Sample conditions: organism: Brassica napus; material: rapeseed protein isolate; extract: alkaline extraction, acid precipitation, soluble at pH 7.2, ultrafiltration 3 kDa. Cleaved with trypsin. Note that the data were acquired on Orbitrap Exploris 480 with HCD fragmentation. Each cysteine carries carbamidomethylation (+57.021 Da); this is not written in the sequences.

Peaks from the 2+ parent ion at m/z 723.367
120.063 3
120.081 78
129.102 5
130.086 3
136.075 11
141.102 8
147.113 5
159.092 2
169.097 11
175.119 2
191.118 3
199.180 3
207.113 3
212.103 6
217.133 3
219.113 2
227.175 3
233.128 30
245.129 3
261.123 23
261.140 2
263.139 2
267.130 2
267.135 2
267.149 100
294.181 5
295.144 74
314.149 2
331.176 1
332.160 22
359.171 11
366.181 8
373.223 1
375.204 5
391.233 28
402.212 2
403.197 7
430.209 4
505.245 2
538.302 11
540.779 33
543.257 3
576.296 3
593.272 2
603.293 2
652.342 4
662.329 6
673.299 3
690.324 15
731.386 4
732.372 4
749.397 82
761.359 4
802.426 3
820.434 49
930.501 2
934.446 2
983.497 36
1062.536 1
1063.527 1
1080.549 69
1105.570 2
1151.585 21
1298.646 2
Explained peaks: 147.113: y1 +K; 294.181: y2 +F; 391.233: y3 +P; 538.302: y4 +F; 652.342: y5 +N; 749.397: y6 +P; 375.204: y6^2+; 820.434: y7 +A; 983.497: y8 +Y; 1080.549: y9 +P; 540.779: y9^2+; 1151.585: y10 +A; 576.296: y10^2+; 1298.646: y11 +F; 295.144: b2 +FF; 366.181: b3 +A; 129.102: y1-H2O; 130.086: y1-NH3; 373.223: y3-H2O; 732.372: y6-NH3; 1063.527: y9-NH3; 267.149: a2; 141.102: internal AP-CO; 169.097: internal AP; 191.118: internal FA-CO; 212.103: internal PN; 217.133: internal FP-CO; 219.113: internal FA; 233.128: internal PY-CO; 245.129: internal FP; 261.123: internal PY; 332.160: internal APY; 359.171: internal PNF; 403.197: internal APYA; 430.209: internal APNF; 543.257: internal PYAPN; 603.293: internal PNFPF; 690.324: internal PYAPNF; 120.081: F immonium; 136.075: Y immonium
Putative peptide: FFAPYAPNFPFK - almost certain, 99%
PTMs: none; Monoisotopic mass: 1444.7180 Da; Matched intensity: 93%; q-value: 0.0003; Observed mass: 1444.719 Da